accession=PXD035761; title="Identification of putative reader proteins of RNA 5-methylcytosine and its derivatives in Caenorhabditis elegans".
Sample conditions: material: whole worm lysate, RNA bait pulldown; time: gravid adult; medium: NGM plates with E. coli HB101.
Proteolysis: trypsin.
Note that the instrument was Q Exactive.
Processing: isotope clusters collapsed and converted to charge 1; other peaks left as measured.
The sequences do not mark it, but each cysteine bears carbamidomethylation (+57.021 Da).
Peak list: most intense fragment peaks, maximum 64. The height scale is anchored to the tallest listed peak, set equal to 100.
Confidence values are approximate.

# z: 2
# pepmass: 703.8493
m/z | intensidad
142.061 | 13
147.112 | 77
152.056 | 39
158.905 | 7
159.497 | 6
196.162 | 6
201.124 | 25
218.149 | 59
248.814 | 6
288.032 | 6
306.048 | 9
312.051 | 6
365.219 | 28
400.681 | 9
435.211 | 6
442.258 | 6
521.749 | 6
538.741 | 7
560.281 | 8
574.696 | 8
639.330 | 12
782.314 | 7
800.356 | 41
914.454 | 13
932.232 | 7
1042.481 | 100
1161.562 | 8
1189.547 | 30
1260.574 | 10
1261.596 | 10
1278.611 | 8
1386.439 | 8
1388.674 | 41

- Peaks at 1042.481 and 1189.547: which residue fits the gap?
  A residue mass of 147.068, that of phenylalanine (F), matches the observed gap of 147.066.

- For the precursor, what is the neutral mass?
  It is 1405.684 Da, since (m/z − 1.00728) × 2 gives that value.

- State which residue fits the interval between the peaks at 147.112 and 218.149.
  Peak-to-peak difference 71.037; matches alanine (A), residue mass 71.037.

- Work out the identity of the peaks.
  1042.481 b8, 147.112 y1, 218.149 y2, 800.356 b6, 1189.547 b9, 365.219 y3, 201.124 y2-NH3, 639.330 y10++, 1260.574 b10, 400.681 b6++, 1161.562 a9, 521.749 b8++

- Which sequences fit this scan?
  EREQQELEFAK
Probability: 0.99

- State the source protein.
  26S proteasome non-ATPase regulatory subunit 3 (rpn-3, Q04908), residues 484 to 494.

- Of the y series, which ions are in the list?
  y1, y2, y3 and y10.

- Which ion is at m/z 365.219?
  m/z 365.219, ion y3, the last 3 residues (FAK), charge 1+.

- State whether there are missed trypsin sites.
  1 (after R2).